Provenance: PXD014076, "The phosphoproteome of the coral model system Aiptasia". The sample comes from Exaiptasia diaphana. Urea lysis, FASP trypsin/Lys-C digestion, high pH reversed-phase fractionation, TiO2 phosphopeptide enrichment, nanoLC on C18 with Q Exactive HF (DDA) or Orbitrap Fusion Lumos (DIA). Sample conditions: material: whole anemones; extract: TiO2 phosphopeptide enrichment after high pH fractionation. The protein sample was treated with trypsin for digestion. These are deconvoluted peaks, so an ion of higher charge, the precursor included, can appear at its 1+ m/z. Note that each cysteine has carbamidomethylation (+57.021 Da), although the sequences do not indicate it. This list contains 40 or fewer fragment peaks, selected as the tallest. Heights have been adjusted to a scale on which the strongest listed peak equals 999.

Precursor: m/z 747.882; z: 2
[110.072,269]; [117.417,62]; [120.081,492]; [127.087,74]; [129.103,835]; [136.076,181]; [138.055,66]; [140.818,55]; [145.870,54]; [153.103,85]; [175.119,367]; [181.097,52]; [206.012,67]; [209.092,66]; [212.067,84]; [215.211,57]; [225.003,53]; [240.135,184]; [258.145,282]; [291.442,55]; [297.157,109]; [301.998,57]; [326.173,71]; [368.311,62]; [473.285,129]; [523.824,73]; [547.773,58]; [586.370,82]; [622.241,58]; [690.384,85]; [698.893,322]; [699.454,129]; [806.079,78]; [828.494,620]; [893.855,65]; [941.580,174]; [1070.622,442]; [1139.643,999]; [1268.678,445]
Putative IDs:
1. KES(ph)EIELLANLR (99%)
Chemical formula: C61H108N17O24P
Calculated monoisotopic mass: 1493.7491 Da
Share of listed intensity explained: 56%
Bond coverage: 8 of 11
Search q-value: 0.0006
Protein's organism: Exaiptasia diaphana
Identified fragments: y1 at 175.119 | y4 at 473.285 | y5 at 586.370 | y6 at 699.454 | y7 at 828.494 | y8 at 941.580 | y9 at 1070.622 | b2 at 258.145 | y10-H3PO4 at 1139.643 | y11-H3PO4 at 1268.678 | b2-H2O at 240.135 | p-H3PO4(2+) at 698.893